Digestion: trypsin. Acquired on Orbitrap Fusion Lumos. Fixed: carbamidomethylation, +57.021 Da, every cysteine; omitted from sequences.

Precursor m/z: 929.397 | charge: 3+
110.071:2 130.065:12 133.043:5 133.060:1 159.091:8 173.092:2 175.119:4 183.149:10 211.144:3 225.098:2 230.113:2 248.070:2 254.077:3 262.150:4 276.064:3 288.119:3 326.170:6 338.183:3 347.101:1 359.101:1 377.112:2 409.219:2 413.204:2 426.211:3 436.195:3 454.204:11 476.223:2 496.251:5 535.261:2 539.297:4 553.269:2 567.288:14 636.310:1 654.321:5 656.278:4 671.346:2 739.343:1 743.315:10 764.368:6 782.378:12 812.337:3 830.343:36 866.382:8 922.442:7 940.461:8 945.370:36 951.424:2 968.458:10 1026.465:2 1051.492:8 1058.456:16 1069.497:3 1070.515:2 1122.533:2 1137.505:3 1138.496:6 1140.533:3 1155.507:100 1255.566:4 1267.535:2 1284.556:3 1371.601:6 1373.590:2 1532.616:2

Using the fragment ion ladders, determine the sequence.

The precursor, m/z 929.397 with charge state 3+, has neutral mass 2785.169 Da.

The y ions, taken from the C-terminus, build up from water plus a proton (19.018):
y1 175.119: +156.101 = R
y2 262.150: +87.031 = S
y3 409.219: +147.069 = F
y4 496.251: +87.032 = S
y5 656.278: +160.027 = C(+57.02)
y6 743.315: +87.037 = S
y7 830.343: +87.028 = S
y8 945.370: +115.027 = D
y9 1058.456: +113.086 = L/I
y10 1155.507: +97.051 = P
y11 1284.556: +129.049 = E
The last y ion falls 1501.62 short of MH+, which corresponds to a stretch of undetermined residues

b-ion series, N-terminus onward, starting at 1.007 (a proton):
b2 230.113: +229.106 = possibly Q + T
b4 454.204: +224.091 = possibly H + S
b5 567.288: +113.084 = L/I
b6 654.321: +87.033 = S
b7 782.378: +128.057 = Q
b8 968.458: +186.080 = W
b9 1069.497: +101.039 = T
b10 1140.533: +71.036 = A
b11 1255.566: +115.033 = D

From b 1255.566, y 1284.556 and the neutral mass: 247.06 = possibly C(+57.02) + S

That gives [229.106 Da][224.091 Da]LSQWTAD[247.06 Da]EPLDSSCSFSR; these steps do not settle the rest. L = Leu or Ile.

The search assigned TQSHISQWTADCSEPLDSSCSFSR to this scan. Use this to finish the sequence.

229.106 Da is TQ, whose residues add up to 229.106.
224.091 Da is SH, whose residues add up to 224.091.
247.06 Da is C(cam)S, whose residues add up to 247.063.
The whole peptide comes to 2785.171 Da, against 2785.169 measured.

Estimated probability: 0.99
Marked peaks: {"110.071": "imm. H", "133.043": "imm. C(cam)", "159.091": "imm. W", "173.092": "internal TA", "175.119": "y1", "183.149": "internal PL-CO", "211.144": "internal PL", "225.098": "internal SH", "230.113": "b2", "248.070": "internal CS", "262.150": "y2", "276.064": "internal DC", "288.119": "internal TAD", "326.170": "internal PLD", "338.183": "internal SHI", "347.101": "internal ADC", "359.101": "internal CSE-H2O", "377.112": "internal CSE", "409.219": "y3", "413.204": "internal PLDS", "426.211": "a4", "436.195": "b4-H2O", "454.204": "b4", "476.223": "b8-NH3 2+", "496.251": "y4", "535.261": "b9 2+", "539.297": "a5", "567.288": "b5", "636.310": "b6-H2O", "654.321": "b6", "656.278": "y5", "743.315": "y6", "764.368": "b7-H2O", "782.378": "b7", "812.337": "y7-H2O", "830.343": "y7", "940.461": "a8", "945.370": "y8", "951.424": "b8-NH3", "968.458": "b8", "1051.492": "b9-H2O", "1058.456": "y9", "1069.497": "b9", "1122.533": "b10-H2O", "1137.505": "y10-H2O", "1140.533": "b10", "1155.507": "y10", "1255.566": "b11", "1267.535": "y11-NH3", "1284.556": "y11"}